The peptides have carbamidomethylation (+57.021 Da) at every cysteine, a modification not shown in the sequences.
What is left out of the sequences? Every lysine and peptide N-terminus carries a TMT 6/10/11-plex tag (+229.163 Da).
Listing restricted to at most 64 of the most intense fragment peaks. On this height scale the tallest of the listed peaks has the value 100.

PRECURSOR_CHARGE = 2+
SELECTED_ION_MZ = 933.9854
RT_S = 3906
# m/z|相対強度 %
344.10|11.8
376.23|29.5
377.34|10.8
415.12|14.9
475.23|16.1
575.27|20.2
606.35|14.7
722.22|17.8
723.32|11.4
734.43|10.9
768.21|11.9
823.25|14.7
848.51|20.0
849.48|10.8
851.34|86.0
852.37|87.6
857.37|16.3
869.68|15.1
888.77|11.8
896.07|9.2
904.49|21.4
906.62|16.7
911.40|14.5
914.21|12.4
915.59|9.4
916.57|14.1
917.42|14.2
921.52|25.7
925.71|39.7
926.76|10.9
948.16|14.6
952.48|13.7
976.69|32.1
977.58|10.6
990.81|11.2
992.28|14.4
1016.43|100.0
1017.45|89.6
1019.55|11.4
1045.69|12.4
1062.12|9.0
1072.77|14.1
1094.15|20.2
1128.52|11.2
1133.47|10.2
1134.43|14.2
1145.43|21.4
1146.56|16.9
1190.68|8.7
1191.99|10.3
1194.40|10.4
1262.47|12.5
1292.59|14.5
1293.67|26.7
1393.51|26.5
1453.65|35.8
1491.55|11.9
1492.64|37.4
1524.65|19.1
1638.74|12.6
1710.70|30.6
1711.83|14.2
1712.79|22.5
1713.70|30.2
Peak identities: 376.23 (y_1), 475.23 (y_2), 606.35 (y_3), 734.43 (y_4), 848.51 (y_5), 1016.43 (y_7), 1145.43 (y_8), 1292.59 (y_9), 344.10 (b_1), 415.12 (b_2), 575.27 (b_3), 722.22 (b_4), 851.34 (b_5), 1019.55 (b_7), 1133.47 (b_8), 1491.55 (b_11), 1128.52 (y_8-NH3), 823.25 (a_5), 377.34 (y_1 isotope), 849.48 (y_5 isotope), 1146.56 (y_8 isotope)
Possible sequences:
#1 NACFEPANQMVK	99%
PTMs: only the fixed ones | Formula: C75[13C]8H133N19[15N]2O23S2 | Precursor error: +1.5 ppm | Neutral mass: 1865.956 Da | Specificity: one end was not made by the enzyme | Stretches of unproven order: P6-A7

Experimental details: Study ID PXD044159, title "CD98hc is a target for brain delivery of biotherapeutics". Sample species: Homo sapiens. The digest was prepared with trypsin. Measured on Orbitrap Fusion (CID). MS2 resolution: low (0.5 m/z tolerance).